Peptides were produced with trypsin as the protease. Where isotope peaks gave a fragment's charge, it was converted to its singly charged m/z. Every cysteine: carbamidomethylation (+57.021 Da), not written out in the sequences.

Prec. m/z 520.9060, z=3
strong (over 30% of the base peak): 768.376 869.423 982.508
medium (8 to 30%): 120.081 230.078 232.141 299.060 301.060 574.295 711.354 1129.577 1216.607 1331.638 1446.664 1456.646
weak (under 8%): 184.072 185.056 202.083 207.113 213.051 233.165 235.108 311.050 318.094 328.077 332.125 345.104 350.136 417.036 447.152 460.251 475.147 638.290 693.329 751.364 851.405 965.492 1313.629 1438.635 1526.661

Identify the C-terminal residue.
The residue is arginine (R).

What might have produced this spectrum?
NDDSFITGHNIDGR (prob. 99%)

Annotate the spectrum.
232.141 = y2, 460.251 = y4, 574.295 = y5, 711.354 = y6, 768.376 = y7, 869.423 = y8, 982.508 = y9, 1129.577 = y10, 1216.607 = y11, 1331.638 = y12, 1446.664 = y13, 230.078 = b2, 345.104 = b3, 851.405 = y8-H2O, 1313.629 = y12-H2O, 213.051 = b2-NH3, 328.077 = b3-NH3, 202.083 = a2, 207.113 = SF-CO internal, 235.108 = SF internal, 318.094 = DDS internal, 332.125 = DSF-H2O internal, 350.136 = DSF internal, 120.081 = F immonium

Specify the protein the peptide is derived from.
Fatty acid synthase (LOC113498344, A0A7E5W0P0, Trichoplusia ni), residues 877 to 890.

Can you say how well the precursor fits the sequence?
Referenced to the computed m/z of 520.9061, the error is -0.2 ppm.

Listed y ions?
y2, y4, y5, y6, y7, y8, y9, y10, y11, y12 and y13.

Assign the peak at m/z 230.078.
At m/z 230.078 the ion is b2, which denotes the first 2 residues (ND), charge 1+.